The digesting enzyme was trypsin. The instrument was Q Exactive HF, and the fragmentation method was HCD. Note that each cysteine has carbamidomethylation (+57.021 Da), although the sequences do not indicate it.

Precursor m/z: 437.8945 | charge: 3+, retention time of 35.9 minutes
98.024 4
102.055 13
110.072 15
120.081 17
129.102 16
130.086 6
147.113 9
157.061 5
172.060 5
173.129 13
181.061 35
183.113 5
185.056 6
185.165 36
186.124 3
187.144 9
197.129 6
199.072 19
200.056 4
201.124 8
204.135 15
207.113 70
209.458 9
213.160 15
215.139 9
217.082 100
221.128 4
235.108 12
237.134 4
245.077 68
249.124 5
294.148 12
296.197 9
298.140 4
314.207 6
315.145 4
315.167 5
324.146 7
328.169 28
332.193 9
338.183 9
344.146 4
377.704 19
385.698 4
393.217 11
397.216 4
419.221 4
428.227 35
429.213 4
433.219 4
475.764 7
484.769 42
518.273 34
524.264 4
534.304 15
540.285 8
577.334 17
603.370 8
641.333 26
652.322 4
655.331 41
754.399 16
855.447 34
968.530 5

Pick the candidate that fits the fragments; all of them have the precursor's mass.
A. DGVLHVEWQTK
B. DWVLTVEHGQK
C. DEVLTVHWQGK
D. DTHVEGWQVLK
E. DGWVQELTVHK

Select C (DEVLTVHWQGK). The number of matched b and y ions is 1 for A, 2 for B, 15 for C, 2 for D and 1 for E.

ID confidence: almost certain
Annotation: 217.082 = a2; 245.077 = b2; 484.769 = y8²⁺; 655.331 = y5; 185.165 = int(VL-CO); 428.227 = y7²⁺; 518.273 = y4; 855.447 = y7; 328.169 = y5²⁺; 377.704 = y6²⁺; 754.399 = y6; 129.102 = y1-H2O; 213.160 = int(VL); 204.135 = y2; 534.304 = y9²⁺; 110.072 = immonium H; 173.129 = int(TV-CO); 102.055 = immonium E; 215.139 = int(LT); 296.197 = int(VLT-H2O); 332.193 = y3; 147.113 = y1; 338.183 = int(TVH); 187.144 = int(LT-CO); 201.124 = int(TV); 324.146 = int(HW); 475.764 = y8-H2O²⁺; 314.207 = int(VLT); 197.129 = int(LT-H2O); 130.086 = y1-NH3; 183.113 = int(TV-H2O); 968.530 = y8; 315.167 = y3-NH3; 419.221 = y7-H2O²⁺; 237.134 = int(VH); 344.146 = b3; 315.145 = int(WQ); 524.264 = int(TVHW); 186.124 = y2-H2O